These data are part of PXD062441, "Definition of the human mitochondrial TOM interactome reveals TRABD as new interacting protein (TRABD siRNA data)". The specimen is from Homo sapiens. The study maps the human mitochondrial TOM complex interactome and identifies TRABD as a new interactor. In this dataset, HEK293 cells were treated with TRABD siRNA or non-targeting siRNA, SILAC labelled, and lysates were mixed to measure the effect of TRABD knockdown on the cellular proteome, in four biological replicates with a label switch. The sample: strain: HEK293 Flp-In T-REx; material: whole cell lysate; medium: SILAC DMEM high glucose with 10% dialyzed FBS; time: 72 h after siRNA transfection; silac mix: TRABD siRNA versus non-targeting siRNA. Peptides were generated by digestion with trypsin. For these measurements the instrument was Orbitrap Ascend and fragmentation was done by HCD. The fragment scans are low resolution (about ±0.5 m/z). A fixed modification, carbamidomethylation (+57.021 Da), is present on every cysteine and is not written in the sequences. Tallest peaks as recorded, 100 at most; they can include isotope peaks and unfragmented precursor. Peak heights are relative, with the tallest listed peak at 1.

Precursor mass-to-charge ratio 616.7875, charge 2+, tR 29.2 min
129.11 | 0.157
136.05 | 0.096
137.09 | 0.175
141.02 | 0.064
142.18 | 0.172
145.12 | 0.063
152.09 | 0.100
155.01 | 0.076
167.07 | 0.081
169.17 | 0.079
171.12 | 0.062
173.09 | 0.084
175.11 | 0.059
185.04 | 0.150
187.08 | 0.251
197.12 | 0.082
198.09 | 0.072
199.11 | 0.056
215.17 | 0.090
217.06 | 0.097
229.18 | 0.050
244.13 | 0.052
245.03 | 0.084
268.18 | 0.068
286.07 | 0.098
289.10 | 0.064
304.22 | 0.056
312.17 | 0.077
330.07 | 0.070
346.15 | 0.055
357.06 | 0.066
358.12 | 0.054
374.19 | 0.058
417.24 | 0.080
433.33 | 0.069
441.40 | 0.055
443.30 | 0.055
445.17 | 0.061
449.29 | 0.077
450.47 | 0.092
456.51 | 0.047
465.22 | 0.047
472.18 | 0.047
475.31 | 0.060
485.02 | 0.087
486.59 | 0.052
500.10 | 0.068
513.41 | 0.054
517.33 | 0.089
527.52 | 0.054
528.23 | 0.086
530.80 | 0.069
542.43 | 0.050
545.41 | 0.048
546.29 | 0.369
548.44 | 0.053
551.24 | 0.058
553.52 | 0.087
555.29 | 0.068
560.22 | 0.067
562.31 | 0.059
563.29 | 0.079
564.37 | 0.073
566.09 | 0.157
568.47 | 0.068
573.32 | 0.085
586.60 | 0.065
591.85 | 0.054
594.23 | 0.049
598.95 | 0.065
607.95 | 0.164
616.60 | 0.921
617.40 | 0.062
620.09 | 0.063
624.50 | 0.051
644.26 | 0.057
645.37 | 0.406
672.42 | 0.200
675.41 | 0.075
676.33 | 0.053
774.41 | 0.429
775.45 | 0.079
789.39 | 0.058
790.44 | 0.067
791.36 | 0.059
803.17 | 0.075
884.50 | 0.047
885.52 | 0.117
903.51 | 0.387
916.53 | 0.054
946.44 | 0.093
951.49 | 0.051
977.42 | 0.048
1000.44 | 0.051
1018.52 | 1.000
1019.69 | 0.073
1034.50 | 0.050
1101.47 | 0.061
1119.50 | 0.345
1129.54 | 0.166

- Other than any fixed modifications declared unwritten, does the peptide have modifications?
  Modified: yes (a heavy SILAC label on R10).

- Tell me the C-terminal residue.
  Arginine (R).

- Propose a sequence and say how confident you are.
  LTDEEVEMTR(+10) (secure)

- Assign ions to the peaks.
  1018.52 [y8]; 774.41 [y6]; 645.37 [y5]; 903.51 [y7]; 546.29 [y4]; 1119.50 [y9]; 187.08 [a2]; 607.95 [prec-H2O++]; 185.04 [y1]; 885.52 [y7-H2O]; 286.07 [y2]; 215.17 [b2]; 528.23 [y4-H2O]; 197.12 [b2-H2O]; 167.07 [y1-H2O]; 417.24 [y3]; 775.45 [y6 isotope]; 312.17 [b3-H2O]; 1019.69 [y8 isotope]; 268.18 [y2-H2O]; 1101.47 [y9-H2O]; 1000.44 [y8-H2O]